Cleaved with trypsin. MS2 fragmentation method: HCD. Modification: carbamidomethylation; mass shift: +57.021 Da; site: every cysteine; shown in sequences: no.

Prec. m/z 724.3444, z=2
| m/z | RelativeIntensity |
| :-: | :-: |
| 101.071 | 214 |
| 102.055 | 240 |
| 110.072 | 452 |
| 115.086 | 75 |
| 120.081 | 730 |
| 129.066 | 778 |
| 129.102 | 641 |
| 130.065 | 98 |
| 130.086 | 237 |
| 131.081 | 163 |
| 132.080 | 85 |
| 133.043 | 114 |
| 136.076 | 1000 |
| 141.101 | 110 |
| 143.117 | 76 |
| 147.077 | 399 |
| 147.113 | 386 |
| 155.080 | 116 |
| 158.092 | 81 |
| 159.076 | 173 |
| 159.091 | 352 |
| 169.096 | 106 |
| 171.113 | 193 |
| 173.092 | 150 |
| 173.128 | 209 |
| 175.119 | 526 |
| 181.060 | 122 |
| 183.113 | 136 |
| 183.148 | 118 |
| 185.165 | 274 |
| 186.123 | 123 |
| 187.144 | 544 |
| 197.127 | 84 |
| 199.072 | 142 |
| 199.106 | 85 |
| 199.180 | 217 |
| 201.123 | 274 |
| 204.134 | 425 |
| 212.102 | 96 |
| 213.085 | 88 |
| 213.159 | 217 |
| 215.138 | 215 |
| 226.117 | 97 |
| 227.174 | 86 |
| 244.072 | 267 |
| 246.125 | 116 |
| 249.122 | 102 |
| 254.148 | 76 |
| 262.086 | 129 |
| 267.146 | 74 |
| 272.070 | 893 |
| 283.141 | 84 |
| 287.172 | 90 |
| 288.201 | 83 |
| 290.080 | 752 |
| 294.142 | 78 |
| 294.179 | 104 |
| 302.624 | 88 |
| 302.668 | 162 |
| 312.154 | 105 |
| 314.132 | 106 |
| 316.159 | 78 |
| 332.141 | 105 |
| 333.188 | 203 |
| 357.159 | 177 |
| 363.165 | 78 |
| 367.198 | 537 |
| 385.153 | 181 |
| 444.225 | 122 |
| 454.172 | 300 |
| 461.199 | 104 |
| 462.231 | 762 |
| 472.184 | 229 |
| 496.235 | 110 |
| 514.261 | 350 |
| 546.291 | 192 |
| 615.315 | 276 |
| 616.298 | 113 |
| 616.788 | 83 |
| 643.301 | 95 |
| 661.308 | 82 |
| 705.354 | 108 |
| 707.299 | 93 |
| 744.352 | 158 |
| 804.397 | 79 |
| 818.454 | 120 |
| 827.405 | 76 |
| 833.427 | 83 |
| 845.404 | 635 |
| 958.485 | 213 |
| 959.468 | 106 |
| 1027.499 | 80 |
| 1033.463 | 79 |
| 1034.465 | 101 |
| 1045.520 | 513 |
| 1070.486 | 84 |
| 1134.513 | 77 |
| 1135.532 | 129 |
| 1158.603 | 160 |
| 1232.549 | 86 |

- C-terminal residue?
  Lysine (K).

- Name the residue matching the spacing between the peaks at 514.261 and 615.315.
  The gap is 101.054, which matches threonine (T), residue mass 101.048.

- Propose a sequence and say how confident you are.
  - ECISITETFYGK (high, 99%)

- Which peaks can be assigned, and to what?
  imm. Y at 136.076, b2-H2O+ at 272.070, b2+ at 290.080, imm. F at 120.081, y1-H2O+ at 129.102, y7+ at 845.404, y3+ at 367.198, y9+ at 1045.520, y2+ at 204.134, y1+ at 147.113, y4+ at 514.261, y5+ at 615.315, a1+ at 102.055, y1-NH3+ at 130.086, b4-H2O+ at 472.184, y8+ at 958.485, b3-H2O+ at 385.153, y10+ at 1158.603, y6+ at 744.352, a2+ at 262.086, y2-H2O+ at 186.123, imm. C(cam) at 133.043, y9-H2O+ at 1027.499

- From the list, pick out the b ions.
  b2.